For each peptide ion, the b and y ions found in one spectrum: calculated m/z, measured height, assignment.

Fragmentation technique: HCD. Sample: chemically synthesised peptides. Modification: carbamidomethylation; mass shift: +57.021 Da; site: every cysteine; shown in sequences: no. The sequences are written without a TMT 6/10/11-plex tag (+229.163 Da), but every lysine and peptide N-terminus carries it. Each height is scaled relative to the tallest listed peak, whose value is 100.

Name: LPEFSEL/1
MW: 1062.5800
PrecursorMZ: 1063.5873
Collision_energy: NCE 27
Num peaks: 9
343.254 100 b1
348.177 1 y3
440.307 3 b2
495.245 6 y4
569.350 26 b3
716.418 26 b4
721.340 87 y6
803.450 15 b5
932.493 28 b6

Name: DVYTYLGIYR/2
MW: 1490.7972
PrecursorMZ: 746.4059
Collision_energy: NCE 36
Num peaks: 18
175.119 56 y1
338.182 11 y2
345.197 85 b1
444.266 40 b2
451.266 3 y3
508.288 16 y4
607.329 38 b3
621.372 11 y5
708.377 61 b4
784.435 19 y6
871.440 68 b5
885.483 27 y7
984.524 34 b6
1041.545 100 b7
1048.546 45 y8
1147.615 74 y9
1154.630 19 b8
1317.693 12 b9

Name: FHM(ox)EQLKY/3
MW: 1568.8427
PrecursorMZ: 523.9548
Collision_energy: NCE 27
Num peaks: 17
182.081 6 y1
257.652 13 b2²⁺
331.170 38 b3²⁺
377.239 8 b1
390.744 4 y4²⁺
395.691 50 b4²⁺
459.721 98 b5²⁺
514.298 72 b2
516.263 27 b6²⁺
528.784 6 y6²⁺
539.339 100 y2
652.423 81 y3
661.333 4 b3
780.482 39 y4
790.376 13 b4
909.524 27 y5
918.434 4 b5